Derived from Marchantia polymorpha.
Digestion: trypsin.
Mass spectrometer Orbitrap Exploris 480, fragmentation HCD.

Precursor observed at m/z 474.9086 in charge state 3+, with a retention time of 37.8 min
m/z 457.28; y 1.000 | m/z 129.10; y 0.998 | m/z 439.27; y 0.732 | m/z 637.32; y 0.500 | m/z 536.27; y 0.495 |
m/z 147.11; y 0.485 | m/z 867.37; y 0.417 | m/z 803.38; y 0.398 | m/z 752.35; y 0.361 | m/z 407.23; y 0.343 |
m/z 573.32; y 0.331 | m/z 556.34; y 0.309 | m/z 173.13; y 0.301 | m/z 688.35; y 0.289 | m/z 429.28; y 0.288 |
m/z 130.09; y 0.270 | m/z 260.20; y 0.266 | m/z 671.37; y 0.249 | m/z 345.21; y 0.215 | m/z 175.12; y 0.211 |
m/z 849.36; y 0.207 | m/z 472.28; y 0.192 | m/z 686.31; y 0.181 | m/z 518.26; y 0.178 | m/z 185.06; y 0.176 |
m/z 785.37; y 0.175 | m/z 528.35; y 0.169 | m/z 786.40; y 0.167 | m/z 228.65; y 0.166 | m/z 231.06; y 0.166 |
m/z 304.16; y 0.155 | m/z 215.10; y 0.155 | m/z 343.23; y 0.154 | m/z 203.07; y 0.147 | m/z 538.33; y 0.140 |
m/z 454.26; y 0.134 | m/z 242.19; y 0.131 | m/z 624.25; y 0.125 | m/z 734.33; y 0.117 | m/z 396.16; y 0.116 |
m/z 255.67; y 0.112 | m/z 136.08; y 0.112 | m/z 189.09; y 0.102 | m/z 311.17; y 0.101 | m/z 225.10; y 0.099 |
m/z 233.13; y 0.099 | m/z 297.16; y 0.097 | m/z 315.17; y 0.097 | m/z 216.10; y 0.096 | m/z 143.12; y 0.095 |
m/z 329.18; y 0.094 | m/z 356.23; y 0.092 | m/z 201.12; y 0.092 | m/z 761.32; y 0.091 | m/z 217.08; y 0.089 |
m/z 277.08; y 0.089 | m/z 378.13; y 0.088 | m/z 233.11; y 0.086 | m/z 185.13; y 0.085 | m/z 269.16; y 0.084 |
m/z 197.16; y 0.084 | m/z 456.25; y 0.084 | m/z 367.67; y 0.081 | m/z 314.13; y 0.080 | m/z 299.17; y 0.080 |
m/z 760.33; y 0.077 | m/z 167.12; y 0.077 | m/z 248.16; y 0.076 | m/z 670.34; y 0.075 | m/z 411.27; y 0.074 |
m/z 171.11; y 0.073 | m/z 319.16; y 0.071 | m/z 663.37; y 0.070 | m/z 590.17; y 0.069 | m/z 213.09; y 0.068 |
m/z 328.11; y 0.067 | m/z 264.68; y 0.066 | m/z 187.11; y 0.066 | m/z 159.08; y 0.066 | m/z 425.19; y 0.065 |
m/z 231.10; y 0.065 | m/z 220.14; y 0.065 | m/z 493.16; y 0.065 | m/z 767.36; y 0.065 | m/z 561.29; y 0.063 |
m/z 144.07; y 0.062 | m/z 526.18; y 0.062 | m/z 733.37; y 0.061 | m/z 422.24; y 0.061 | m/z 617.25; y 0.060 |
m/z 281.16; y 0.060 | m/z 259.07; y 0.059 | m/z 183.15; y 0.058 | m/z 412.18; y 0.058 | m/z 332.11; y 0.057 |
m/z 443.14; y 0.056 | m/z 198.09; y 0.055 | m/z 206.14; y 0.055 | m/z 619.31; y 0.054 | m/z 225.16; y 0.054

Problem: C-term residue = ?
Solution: That is lysine (K).

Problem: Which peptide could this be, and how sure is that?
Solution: KLGGTVDDTEM[Oxidation]IK
Confidence: 0.99

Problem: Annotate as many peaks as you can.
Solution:
129.10  y1-H2O
130.09  y1-NH3
143.12  internal-LG-CO
147.11  y1
159.08  internal-GT
171.11  internal-LG
173.13  internal-TV-CO
187.11  internal-VD-CO
189.09  internal-DT-CO
198.09  internal-GGT-H2O
201.12  internal-TV
203.07  internal-DD-CO
213.09  internal-TE-H2O
215.10  internal-VD
216.10  internal-GGT
217.08  internal-DT
220.14  b5-H2O²⁺
225.16  b2-NH3
231.06  internal-DD
231.10  internal-TE
242.19  b2
259.07  internal-EM[Oxidation]-H2O
260.20  y2
277.08  internal-EM[Oxidation]
315.17  internal-GGTV
319.16  y5²⁺
329.18  internal-LGGT
332.11  internal-DDT
343.23  y3-CH4SO
356.23  b4
367.67  y6-H2O²⁺
407.23  y3
425.19  y7-H2O²⁺
429.28  a5
439.27  b5-H2O
457.28  b5
472.28  y4-CH4SO
493.16  internal-DTEM[Oxidation]
518.26  y4-H2O
528.35  a6
536.27  y4
538.33  b6-H2O
556.34  b6
573.32  y5-CH4SO
619.31  y5-H2O
637.32  y5
671.37  b7
688.35  y6-CH4SO
734.33  y6-H2O
752.35  y6
786.40  b8
803.38  y7-CH4SO
849.36  y7-H2O
867.37  y7

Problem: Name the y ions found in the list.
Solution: y1, y2, y3, y4, y5, y6 and y7.